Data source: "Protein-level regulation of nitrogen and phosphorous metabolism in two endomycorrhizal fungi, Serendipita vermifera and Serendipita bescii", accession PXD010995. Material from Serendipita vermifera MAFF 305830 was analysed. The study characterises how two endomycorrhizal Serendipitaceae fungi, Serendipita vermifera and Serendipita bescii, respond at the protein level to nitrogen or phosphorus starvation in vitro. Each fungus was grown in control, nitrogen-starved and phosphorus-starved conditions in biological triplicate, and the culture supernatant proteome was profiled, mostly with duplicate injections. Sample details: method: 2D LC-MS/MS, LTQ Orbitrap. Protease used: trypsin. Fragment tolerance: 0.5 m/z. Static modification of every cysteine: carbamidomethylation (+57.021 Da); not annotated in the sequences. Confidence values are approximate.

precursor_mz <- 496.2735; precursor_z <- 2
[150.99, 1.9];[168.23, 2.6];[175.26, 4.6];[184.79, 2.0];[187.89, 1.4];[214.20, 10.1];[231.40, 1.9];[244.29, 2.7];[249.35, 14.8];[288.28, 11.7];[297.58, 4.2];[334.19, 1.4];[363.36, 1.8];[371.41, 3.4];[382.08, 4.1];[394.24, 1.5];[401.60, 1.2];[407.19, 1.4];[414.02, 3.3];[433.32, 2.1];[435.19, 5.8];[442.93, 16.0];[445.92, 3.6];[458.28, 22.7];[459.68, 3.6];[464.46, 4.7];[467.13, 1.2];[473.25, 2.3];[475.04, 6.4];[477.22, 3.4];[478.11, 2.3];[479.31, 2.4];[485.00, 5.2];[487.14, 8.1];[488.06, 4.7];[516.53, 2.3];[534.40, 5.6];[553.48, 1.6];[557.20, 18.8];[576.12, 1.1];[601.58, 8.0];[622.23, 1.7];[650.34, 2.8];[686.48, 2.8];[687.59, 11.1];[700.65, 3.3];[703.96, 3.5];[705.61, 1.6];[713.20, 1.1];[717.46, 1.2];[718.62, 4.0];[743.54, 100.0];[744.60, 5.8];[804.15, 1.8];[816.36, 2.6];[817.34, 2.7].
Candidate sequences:
* TM[Oxidation]WVGLIR 99%
Chemical formula: C45H74N12O11S; Theoretical neutral mass: 990.5321 Da; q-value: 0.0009; From protein: Uncharacterized protein (M408DRAFT_308414, A0A0C2WQJ8); Residues: 468-475; Species: Serendipita vermifera; Measured neutral mass: 990.532 Da; Residues the ladder does not order: G5-L6
Explained peaks: 175.26 is y1 | 249.35 is b2 | 288.28 is y2 | 435.19 is b3 | 445.92 is y7^2+ | 458.28 is y4 | 487.14 is prec-H2O^2+ | 534.40 is b4 | 557.20 is y5 | 686.48 is b6-H2O | 743.54 is y6 | 744.60 is y6 isotope